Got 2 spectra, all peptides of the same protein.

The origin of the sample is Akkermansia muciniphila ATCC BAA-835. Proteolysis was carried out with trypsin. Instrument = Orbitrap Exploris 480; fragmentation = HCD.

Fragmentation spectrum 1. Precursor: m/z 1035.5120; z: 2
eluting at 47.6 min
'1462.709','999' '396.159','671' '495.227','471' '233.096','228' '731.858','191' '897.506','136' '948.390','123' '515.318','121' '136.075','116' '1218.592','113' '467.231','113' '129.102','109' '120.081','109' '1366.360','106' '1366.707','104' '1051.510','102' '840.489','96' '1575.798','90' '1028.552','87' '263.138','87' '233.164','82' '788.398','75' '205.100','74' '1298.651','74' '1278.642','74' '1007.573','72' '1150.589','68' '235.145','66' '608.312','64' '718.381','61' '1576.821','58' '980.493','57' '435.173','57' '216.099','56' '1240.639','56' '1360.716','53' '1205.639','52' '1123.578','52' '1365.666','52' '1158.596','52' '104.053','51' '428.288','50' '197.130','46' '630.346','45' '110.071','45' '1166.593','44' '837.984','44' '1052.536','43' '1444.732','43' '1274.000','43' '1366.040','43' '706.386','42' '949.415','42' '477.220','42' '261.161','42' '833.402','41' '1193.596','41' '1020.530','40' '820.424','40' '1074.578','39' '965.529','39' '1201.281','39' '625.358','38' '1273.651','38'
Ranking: {"TMYVIPFC(+71.04)M(+15.99)GPLDSPLAK": "90%"}
What each peak is:
'1462.709','999' [y13] '396.159','671' [b3] '495.227','471' [b4] '233.096','228' [b2] '731.858','191' [y13^2] '897.506','136' [y9] '948.390','123' [none] '515.318','121' [y5] '136.075','116' [imm(Y)] '1218.592','113' [y11] '467.231','113' [a4] '129.102','109' [y1-H2O] '120.081','109' [imm(F)] '1366.360','106' [none] '1366.707','104' [none] '1051.510','102' [none] '840.489','96' [y8] '1575.798','90' [y14] '1028.552','87' [none] '263.138','87' [internal YV] '233.164','82' [none] '788.398','75' [y14^2] '205.100','74' [a2] '1298.651','74' [none] '1278.642','74' [none] '1007.573','72' [none] '1150.589','68' [none] '235.145','66' [internal YV-CO] '608.312','64' [b5] '718.381','61' [none] '1576.821','58' [none] '980.493','57' [none] '435.173','57' [none] '216.099','56' [none] '1240.639','56' [none] '1360.716','53' [none] '1205.639','52' [none] '1123.578','52' [none] '1365.666','52' [y12] '1158.596','52' [none] '104.053','51' [imm(M)] '428.288','50' [y4] '197.130','46' [none] '630.346','45' [y6] '110.071','45' [none] '1166.593','44' [none] '837.984','44' [none] '1052.536','43' [none] '1444.732','43' [none] '1274.000','43' [none] '1366.040','43' [none] '706.386','42' [none] '949.415','42' [none] '477.220','42' [b4-H2O] '261.161','42' [none] '833.402','41' [none] '1193.596','41' [none] '1020.530','40' [none] '820.424','40' [none] '1074.578','39' [none] '965.529','39' [none] '1201.281','39' [none] '625.358','38' [none] '1273.651','38' [none]

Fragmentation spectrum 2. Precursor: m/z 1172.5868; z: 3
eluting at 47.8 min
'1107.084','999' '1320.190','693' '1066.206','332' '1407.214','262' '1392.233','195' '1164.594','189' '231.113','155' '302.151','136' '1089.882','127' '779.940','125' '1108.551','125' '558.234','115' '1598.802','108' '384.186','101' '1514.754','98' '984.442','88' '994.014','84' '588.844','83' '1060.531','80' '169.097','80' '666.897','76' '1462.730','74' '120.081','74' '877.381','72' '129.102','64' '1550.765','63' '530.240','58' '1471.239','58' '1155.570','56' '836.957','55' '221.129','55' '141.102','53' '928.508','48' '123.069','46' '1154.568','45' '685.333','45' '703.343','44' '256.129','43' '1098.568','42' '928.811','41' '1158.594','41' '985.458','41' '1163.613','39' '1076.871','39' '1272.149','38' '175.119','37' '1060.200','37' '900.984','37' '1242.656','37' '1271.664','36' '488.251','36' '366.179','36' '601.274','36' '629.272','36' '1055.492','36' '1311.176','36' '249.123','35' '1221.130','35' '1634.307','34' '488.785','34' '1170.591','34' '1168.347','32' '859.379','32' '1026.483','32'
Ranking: {"FTAPASQC(+71.04)PTIDPEWQNPEGVSLSAILFGGRR": "90%"}
What each peak is:
'1107.084','999' [y20^2] '1320.190','693' [y24^2] '1066.206','332' [y29^3] '1407.214','262' [y25^2] '1392.233','195' [none] '1164.594','189' [y21^2] '231.113','155' [b2-H2O] '302.151','136' [b3-H2O] '1089.882','127' [y30^3] '779.940','125' [y15^2] '1108.551','125' [none] '558.234','115' [internal EWQN] '1598.802','108' [y29^2] '384.186','101' [internal PASQ] '1514.754','98' [y27^2] '984.442','88' [none] '994.014','84' [y18^2] '588.844','83' [y11^2] '1060.531','80' [none] '169.097','80' [internal AP] '666.897','76' [y13^2] '1462.730','74' [y26-NH3^2] '120.081','74' [imm(F)] '877.381','72' [b8] '129.102','64' [none] '1550.765','63' [none] '530.240','58' [none] '1471.239','58' [y26^2] '1155.570','56' [y21-H2O^2] '836.957','55' [y16^2] '221.129','55' [a2] '141.102','53' [internal AP-CO] '928.508','48' [none] '123.069','46' [none] '1154.568','45' [none] '685.333','45' [b7-H2O] '703.343','44' [b7] '256.129','43' [internal PAS] '1098.568','42' [y20-NH3^2] '928.811','41' [none] '1158.594','41' [none] '985.458','41' [none] '1163.613','39' [none] '1076.871','39' [none] '1272.149','38' [none] '175.119','37' [y1] '1060.200','37' [none] '900.984','37' [y17^2] '1242.656','37' [none] '1271.664','36' [y23^2] '488.251','36' [b5] '366.179','36' [none] '601.274','36' [none] '629.272','36' [none] '1055.492','36' [none] '1311.176','36' [y24-H2O^2] '249.123','35' [b2] '1221.130','35' [y22^2] '1634.307','34' [y30^2] '488.785','34' [y9^2] '1170.591','34' [none] '1168.347','32' [none] '859.379','32' [b8-H2O] '1026.483','32' [none]

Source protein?
Phosphoenolpyruvate carboxykinase [GTP] (pckG, B2URF0).

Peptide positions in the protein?
TMYVIPFCMGPLDSPLAK (113-130), FTAPASQCPTIDPEWQNPEGVSLSAILFGGRR (394-425).

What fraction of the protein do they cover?
Of the 608 residues in the protein, the peptides cover 50, or 8%.